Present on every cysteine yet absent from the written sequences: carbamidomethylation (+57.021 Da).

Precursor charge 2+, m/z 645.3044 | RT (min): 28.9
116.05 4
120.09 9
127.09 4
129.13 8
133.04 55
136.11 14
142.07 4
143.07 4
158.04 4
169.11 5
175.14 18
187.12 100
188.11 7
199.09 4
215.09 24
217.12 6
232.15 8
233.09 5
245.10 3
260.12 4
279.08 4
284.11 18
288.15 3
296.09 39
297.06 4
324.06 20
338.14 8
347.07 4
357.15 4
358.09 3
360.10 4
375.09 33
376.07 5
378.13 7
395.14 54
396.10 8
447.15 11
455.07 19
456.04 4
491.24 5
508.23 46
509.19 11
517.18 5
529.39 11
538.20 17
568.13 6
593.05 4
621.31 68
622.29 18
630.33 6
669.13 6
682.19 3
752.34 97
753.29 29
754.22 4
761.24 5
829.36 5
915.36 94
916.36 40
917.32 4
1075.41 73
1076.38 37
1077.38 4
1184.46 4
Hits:
#1 DVCYMLLGYR - very strong
PTMs: only the fixed ones; Monoisotopic mass: 1288.5944 Da; Precursor error: -0.1 ppm; Backbone bonds with an ion: 8 of 9; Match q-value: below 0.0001; Protein: GM14169p (Mad1, Q95S25); Taxon: Drosophila melanogaster
Peak identities:
187.12,a2
752.34,y6
915.36,y7
1075.41,y8
621.31,y5
395.14,y3
508.23,y4
916.36,y7 13C
1076.38,y8 13C
375.09,b3
753.29,y6 13C
215.09,b2
622.29,y5 13C
175.14,y1
538.20,b4
136.11,Y immonium
509.19,y4 13C
396.10,y3 13C
338.14,y2
378.13,y3-NH3
669.13,b5
491.24,y4-NH3
376.07,b3 13C
347.07,a3
357.15,b3-H2O
158.04,y1-NH3

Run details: The study's record names Drosophila melanogaster and Homo sapiens. Experimental condition: strain: S2. Digest: trypsin. Instrument | Orbitrap Fusion. Fragment tolerance: 0.5 m/z.